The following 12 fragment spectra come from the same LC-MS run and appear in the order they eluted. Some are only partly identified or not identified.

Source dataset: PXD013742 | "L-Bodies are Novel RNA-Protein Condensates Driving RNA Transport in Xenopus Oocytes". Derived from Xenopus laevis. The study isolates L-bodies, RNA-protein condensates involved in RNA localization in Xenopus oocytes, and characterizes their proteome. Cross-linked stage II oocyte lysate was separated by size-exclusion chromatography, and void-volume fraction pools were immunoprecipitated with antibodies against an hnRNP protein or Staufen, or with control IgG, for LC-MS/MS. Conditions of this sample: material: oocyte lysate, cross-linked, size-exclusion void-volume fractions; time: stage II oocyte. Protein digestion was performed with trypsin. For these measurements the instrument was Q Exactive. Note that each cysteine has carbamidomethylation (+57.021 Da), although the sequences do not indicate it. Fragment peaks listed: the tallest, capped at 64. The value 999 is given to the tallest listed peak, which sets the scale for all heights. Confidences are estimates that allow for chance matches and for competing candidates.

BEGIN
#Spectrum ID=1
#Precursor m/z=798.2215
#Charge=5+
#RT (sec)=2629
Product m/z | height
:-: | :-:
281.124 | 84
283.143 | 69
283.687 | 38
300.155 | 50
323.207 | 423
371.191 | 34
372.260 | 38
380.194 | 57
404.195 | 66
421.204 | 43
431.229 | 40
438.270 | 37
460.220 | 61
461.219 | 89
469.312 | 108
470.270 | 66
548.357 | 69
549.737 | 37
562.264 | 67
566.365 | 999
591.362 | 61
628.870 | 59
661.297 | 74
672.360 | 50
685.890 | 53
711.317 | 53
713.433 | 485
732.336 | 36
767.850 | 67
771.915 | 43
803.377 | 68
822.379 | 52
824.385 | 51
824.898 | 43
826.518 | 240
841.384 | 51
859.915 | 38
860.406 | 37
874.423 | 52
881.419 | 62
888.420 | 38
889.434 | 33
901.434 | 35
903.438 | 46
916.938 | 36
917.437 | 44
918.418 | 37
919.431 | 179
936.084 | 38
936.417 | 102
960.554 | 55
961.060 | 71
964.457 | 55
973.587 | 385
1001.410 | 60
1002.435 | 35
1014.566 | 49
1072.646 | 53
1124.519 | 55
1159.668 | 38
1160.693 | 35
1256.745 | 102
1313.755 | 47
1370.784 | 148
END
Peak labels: 566.365 [y5] | 713.433 [y6] | 323.207 [internal PKP] | 973.587 [y8] | 826.518 [y7] | 469.312 [y4] | 1256.745 [y11] | 628.870 [y11(2+)] | 1072.646 [y9] | 431.229 [internal PSVF] | 372.260 [y3] | 283.687 [y5(2+)] | 1159.668 [y10]
Best candidate: IEPRRPKPRPPTDICSCDDNLGRPSVFIFPPKPK
Reliability: 0.90

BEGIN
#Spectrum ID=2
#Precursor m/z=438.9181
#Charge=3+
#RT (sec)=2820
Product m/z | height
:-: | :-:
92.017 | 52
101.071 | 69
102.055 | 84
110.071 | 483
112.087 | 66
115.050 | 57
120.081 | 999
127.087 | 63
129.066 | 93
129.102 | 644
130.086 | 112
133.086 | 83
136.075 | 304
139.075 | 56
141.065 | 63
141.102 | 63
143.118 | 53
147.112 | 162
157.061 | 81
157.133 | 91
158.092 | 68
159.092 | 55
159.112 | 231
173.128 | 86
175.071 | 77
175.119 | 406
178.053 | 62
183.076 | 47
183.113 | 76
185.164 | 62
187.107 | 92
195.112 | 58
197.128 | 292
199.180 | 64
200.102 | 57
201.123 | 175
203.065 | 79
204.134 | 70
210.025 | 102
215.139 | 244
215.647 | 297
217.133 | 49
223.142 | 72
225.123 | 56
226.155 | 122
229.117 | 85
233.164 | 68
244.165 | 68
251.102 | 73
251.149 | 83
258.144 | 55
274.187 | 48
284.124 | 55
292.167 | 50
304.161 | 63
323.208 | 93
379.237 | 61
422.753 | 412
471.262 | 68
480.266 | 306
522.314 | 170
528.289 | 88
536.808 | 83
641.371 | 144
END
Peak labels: 422.753 [y7(2+)] | 175.119 [y1] | 480.266 [y8(2+)] | 215.647 [y3(2+)] | 215.139 [a2] | 641.371 [y5-NH3] | 528.289 [y4-NH3] | 102.055 [a1] | 536.808 [y9(2+)] | 471.262 [y8-H2O(2+)] | 158.092 [y1-NH3] | 112.087 [immonium R-NH3] | 379.237 [y6(2+)] | 225.123 [b2-H2O] | 274.187 [y2]
Best candidate: ELIDSVLDRVR
Reliability: 0.99

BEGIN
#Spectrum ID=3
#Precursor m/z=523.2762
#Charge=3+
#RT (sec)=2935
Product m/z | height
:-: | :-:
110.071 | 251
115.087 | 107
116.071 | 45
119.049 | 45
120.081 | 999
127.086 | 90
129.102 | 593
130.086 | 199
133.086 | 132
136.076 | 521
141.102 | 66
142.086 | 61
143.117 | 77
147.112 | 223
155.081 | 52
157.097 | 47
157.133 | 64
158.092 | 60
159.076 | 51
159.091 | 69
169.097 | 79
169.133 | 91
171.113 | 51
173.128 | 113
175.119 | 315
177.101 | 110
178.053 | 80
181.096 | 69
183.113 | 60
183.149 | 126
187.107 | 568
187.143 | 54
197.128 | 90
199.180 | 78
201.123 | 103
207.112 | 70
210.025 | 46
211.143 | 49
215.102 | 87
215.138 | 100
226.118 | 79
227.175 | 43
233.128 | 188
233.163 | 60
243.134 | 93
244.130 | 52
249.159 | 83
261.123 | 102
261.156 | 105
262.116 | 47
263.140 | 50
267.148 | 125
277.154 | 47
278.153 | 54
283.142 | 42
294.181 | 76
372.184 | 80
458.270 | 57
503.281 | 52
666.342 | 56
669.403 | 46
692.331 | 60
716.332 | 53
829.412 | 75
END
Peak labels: 120.081 [immonium F] | 129.102 [y1-H2O] | 136.076 [immonium Y] | 147.112 [y1] | 130.086 [y1-NH3] | 261.156 [y2] | 169.133 [a2] | 197.128 [b2] | 372.184 [y3-H2O] | 666.342 [y5] | 503.281 [y4] | 244.130 [y2-NH3] | 283.142 [internal NAP]
Best candidate: VPYFNAPIYLENK
Reliability: 0.99

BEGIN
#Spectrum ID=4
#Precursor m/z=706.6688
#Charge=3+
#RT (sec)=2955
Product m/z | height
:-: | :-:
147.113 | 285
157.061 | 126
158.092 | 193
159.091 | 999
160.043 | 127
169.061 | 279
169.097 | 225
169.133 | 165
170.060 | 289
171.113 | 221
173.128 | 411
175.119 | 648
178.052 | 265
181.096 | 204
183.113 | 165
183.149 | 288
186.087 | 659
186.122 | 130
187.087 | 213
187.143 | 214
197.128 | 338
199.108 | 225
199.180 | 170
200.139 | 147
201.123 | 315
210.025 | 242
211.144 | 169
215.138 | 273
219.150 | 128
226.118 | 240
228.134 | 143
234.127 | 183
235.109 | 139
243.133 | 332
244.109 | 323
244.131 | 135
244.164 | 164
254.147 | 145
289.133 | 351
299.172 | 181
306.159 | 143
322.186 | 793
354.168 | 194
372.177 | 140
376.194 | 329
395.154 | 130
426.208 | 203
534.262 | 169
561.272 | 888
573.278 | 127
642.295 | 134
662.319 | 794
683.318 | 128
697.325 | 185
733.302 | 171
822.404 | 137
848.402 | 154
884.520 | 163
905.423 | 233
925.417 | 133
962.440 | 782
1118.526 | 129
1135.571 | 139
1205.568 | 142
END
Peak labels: 159.091 [immonium W] | 561.272 [y6] | 662.319 [y7] | 962.440 [y10] | 186.087 [b2] | 175.119 [y1] | 376.194 [y4] | 169.061 [b2-NH3] | 226.118 [internal SGV-H2O] | 905.423 [y9] | 354.168 [internal IEE-H2O] | 158.092 [a2] | 299.172 [b3] | 848.402 [y8] | 1205.568 [y13] | 372.177 [internal IEE] | 244.131 [internal SGV] | 1118.526 [y12]
Best candidate: GQIEEIGWSGVGGWTGQGGSR
Reliability: 0.99

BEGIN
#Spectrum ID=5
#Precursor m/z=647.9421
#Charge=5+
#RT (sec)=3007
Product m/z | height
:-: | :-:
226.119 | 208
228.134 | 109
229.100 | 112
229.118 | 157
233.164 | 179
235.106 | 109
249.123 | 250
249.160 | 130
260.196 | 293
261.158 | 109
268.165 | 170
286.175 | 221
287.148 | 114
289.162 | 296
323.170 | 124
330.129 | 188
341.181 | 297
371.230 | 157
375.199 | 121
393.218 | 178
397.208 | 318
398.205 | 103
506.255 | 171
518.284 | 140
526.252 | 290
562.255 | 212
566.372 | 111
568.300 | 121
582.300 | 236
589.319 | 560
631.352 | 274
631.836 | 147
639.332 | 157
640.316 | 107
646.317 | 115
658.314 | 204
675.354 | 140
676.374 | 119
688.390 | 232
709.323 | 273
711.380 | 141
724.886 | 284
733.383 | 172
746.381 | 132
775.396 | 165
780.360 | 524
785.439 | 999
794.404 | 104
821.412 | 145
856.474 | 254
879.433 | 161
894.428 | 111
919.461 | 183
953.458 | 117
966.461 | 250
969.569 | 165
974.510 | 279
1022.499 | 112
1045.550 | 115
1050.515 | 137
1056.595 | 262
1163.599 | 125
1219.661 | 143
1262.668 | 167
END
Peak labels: 785.439 [y7] | 589.319 [y5] | 397.208 [internal PVAE] | 341.181 [internal PDK] | 260.196 [y2] | 526.252 [internal PVAEE] | 724.886 [b14(2+)] | 1056.595 [y10] | 856.474 [y8] | 688.390 [y6] | 286.175 [b3] | 330.129 [internal AEE] | 393.218 [y7(2+)] | 268.165 [b3-H2O] | 969.569 [y9] | 639.332 [internal PVAEEL] | 371.230 [y3-H2O] | 1219.661 [y11] | 518.284 [y4] | 675.354 [b13(2+)]
Best candidate: SVVLMSHLGRPDGVPMPDKYSLAPVAEELK
Reliability: 0.90

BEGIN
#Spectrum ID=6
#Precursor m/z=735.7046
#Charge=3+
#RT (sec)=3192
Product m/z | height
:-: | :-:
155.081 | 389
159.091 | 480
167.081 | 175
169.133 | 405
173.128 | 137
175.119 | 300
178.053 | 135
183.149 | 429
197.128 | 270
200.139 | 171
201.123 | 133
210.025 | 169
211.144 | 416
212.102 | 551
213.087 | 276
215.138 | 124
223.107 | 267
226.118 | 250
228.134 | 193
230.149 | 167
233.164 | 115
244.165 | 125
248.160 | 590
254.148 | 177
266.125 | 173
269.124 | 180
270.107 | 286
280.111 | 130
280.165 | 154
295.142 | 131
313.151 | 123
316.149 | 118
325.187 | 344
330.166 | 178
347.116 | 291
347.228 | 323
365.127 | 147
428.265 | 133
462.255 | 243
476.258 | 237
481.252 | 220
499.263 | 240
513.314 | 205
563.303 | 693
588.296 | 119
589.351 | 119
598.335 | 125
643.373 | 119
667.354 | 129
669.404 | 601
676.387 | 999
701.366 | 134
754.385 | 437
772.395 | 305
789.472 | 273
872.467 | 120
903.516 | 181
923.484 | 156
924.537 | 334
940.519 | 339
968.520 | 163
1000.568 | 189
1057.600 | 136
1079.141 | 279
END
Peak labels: 676.387 [y6] | 563.303 [y5] | 248.160 [y2] | 159.091 [immonium W] | 325.187 [internal PNI] | 347.228 [y3] | 270.107 [internal GPD] | 789.472 [y7] | 462.255 [y4] | 1000.568 [y9] | 903.516 [y8] | 269.124 [internal GPN] | 330.166 [internal LTD] | 230.149 [y2-H2O] | 365.127 [internal CFG] | 428.265 [b3] | 588.296 [b4] | 316.149 [internal TDV]
Best candidate: KIWCFGPDGSGPNILTDVTK
Reliability: 0.99

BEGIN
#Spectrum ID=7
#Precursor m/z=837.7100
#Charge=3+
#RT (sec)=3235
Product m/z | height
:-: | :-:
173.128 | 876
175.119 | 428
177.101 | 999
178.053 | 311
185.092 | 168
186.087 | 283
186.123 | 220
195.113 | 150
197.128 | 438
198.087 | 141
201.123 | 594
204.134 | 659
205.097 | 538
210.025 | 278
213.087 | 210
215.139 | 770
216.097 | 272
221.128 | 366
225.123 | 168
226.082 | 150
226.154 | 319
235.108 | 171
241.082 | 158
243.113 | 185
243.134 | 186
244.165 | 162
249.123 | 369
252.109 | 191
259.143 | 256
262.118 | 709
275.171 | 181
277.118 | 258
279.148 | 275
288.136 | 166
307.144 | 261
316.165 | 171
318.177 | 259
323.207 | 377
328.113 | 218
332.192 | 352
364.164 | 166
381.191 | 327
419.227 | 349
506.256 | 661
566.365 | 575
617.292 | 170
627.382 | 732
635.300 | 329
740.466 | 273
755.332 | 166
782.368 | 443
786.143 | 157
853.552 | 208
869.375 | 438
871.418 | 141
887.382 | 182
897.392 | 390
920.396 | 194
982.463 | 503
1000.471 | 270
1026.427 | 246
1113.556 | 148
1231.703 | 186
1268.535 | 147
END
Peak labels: 215.139 [a2] | 506.256 [y6] | 204.134 [y2] | 982.463 [b8-H2O] | 782.368 [y8] | 869.375 [b7-H2O] | 897.392 [y9] | 332.192 [y4] | 419.227 [y5] | 635.300 [y7] | 186.087 [internal GAG] | 216.097 [internal SGA] | 1000.471 [b8] | 1026.427 [y10] | 186.123 [y2-H2O] | 243.134 [b2] | 887.382 [b7] | 275.171 [y3] | 617.292 [y7-H2O] | 225.123 [b2-H2O] | 755.332 [b6-H2O] | 1113.556 [b9] | 1268.535 [y13] | 198.087 [internal SGA-H2O]
Best candidate: EIETYHNLLEGGQEDFESSGAGK picked at isotope +1
Reliability: 0.90

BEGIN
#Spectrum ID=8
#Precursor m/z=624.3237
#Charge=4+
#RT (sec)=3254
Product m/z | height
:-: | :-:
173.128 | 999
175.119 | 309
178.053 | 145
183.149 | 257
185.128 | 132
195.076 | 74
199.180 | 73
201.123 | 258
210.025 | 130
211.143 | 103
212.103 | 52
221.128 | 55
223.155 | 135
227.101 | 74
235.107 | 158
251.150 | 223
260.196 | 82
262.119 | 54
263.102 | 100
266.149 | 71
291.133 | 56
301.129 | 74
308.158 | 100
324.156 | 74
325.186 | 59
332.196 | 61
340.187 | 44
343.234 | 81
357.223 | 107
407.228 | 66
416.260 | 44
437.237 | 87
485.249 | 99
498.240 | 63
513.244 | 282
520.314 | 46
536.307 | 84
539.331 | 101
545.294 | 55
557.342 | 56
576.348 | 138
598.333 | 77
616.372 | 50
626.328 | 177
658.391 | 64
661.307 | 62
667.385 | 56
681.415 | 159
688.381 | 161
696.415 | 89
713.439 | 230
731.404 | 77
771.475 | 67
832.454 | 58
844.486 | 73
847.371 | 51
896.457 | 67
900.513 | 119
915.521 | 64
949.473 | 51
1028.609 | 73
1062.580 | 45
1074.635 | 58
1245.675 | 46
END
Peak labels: 173.128 [a2] | 201.123 [b2] | 437.237 [y11(3+)] | 260.196 [y2] | 343.234 [y3-CH4SO] | 896.457 [y7] | 407.228 [y3] | 325.186 [internal INP] | 832.454 [y7-CH4SO] | 667.385 [y5] | 262.119 [internal GGF] | 520.314 [y4]
Best candidate: SINPLGGFVHYGEVKNDFIM[+15.9949]LK
Reliability: 0.90

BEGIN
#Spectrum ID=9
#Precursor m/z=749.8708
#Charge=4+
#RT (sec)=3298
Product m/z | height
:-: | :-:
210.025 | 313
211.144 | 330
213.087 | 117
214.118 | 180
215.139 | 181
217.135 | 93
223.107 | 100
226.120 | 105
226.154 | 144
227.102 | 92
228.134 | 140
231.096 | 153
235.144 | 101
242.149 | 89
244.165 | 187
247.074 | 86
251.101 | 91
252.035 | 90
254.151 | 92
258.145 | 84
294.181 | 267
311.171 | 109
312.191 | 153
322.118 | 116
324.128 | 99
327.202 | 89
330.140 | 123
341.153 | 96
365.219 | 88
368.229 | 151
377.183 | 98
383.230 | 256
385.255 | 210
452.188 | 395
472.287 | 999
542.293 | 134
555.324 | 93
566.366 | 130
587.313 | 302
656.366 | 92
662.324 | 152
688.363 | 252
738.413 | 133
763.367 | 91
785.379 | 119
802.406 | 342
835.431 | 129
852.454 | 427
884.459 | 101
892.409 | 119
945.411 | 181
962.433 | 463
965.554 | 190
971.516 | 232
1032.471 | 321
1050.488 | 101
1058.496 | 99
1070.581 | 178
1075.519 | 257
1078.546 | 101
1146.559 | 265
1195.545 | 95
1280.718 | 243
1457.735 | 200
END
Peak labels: 472.287 [y4] | 962.433 [y8] | 452.188 [b4] | 802.406 [y7] | 211.144 [internal PI] | 1032.471 [b10-H2O] | 587.313 [y5] | 294.181 [internal PIT-H2O] | 1146.559 [y10] | 1075.519 [y9] | 383.230 [internal PTIA] | 688.363 [y6] | 385.255 [y3] | 1457.735 [y13] | 215.139 [internal IT] | 945.411 [y8-NH3] | 214.118 [internal VN] | 312.191 [internal PIT] | 231.096 [internal TE] | 662.324 [b6] | 368.229 [y3-NH3] | 228.134 [y4-NH3(2+)] | 785.379 [y7-NH3] | 892.409 [b8] | 213.087 [internal TE-H2O] | 226.120 [internal QP] | 1050.488 [b10] | 223.107 [internal SY-CO] | 1058.496 [y9-NH3] | 324.128 [b3] | 377.183 [internal YVN] | 1195.545 [b11-H2O] | 251.101 [internal SY] | 763.367 [b7] | 327.202 [internal VNI]
Best candidate: ADHQPITEASYVNIPTIALCNTDSPLR
Reliability: 0.50
Next best: ADHQPLTEASYVNIPTIALCNTDSPLR 0.50

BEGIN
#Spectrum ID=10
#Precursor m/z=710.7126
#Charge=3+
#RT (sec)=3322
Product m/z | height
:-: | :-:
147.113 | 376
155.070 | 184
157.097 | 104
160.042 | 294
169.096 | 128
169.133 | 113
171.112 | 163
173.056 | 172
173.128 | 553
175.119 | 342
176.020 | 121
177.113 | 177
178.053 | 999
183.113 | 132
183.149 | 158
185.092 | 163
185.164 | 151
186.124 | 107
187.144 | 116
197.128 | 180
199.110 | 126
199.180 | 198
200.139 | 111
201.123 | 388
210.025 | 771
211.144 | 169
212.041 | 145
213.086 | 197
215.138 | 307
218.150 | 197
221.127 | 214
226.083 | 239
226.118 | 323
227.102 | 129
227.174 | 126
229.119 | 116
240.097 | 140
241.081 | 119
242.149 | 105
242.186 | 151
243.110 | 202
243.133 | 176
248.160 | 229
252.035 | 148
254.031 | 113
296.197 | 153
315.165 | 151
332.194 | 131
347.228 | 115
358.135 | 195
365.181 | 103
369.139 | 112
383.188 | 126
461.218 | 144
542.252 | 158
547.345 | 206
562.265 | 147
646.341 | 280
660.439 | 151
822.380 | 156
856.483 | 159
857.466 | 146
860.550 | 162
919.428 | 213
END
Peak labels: 147.113 [y1] | 226.083 [b2-NH3] | 248.160 [y2] | 547.345 [y5] | 243.110 [b2] | 358.135 [b3] | 860.550 [y8] | 542.252 [b5] | 660.439 [y6] | 347.228 [y3]
Best candidate: NQDLAPTTTEQASILSLVTK
Reliability: 0.90

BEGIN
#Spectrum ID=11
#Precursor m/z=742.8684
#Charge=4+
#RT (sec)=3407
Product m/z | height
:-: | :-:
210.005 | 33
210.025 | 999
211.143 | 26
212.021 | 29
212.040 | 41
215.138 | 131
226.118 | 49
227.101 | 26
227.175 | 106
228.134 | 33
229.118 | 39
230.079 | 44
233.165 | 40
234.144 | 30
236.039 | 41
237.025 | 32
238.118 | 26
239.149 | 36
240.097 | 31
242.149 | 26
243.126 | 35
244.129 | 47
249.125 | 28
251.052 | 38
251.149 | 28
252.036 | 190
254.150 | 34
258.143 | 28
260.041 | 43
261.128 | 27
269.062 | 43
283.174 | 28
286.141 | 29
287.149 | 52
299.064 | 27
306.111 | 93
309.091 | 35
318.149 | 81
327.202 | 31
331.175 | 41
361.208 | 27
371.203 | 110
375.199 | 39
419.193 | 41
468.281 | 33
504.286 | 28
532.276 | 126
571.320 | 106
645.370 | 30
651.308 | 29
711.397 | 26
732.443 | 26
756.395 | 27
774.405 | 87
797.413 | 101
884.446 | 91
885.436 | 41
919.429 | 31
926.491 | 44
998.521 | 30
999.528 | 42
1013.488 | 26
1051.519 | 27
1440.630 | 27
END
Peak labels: 215.138 [b2] | 532.276 [b5] | 371.203 [y3] | 571.320 [y5] | 797.413 [y7] | 306.111 [internal TGM[+15.9949]] | 884.446 [y8] | 774.405 [b7] | 318.149 [internal GM[+15.9949]L] | 419.193 [b4] | 254.150 [b3-H2O] | 468.281 [b5-CH4SO] | 234.144 [y2] | 651.308 [internal PESLHS] | 504.286 [a5] | 756.395 [b7-H2O] | 1013.488 [y9]
Best candidate: ITGM[+15.9949]LLEIDNSELLHM[+15.9949]LESPESLHSK
Reliability: 0.90

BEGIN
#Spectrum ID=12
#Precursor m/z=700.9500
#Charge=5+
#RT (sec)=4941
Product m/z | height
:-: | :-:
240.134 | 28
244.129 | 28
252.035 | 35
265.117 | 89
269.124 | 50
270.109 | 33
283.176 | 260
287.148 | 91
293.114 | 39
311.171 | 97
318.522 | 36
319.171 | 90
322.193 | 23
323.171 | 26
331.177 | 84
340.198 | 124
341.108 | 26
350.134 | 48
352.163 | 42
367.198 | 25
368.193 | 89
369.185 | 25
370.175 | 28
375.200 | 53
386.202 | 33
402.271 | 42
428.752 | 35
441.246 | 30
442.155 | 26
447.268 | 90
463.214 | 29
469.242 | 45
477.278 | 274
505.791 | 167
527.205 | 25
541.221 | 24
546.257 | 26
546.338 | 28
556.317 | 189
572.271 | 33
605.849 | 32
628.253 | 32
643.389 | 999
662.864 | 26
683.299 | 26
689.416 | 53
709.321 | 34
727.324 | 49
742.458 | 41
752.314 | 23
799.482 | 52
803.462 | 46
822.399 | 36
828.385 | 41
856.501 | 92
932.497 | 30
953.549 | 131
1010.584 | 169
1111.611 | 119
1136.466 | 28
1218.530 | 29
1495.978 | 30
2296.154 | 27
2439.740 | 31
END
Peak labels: 643.389 [y6] | 477.278 [y10(2+)] | 556.317 [y12(2+)] | 1010.584 [y11] | 505.791 [y11(2+)] | 953.549 [y10] | 1111.611 [y12] | 311.171 [internal PGGV] | 856.501 [y9] | 319.171 [y3] | 447.268 [y4] | 799.482 [y8] | 269.124 [internal GPGG] | 727.324 [b8-H2O] | 742.458 [y7] | 318.522 [y10(3+)] | 428.752 [y9(2+)] | 386.202 [internal EKGA] | 605.849 [y13(2+)] | 628.253 [b7-H2O] | 1136.466 [b11] | 546.338 [y5] | 244.129 [b3] | 662.864 [y14(2+)] | 527.205 [b6-H2O] | 322.193 [y6(2+)]
Best candidate: SVGDGETVEFDVVEGEKGAEAANVTGPGGVPVKGSR
Reliability: 0.90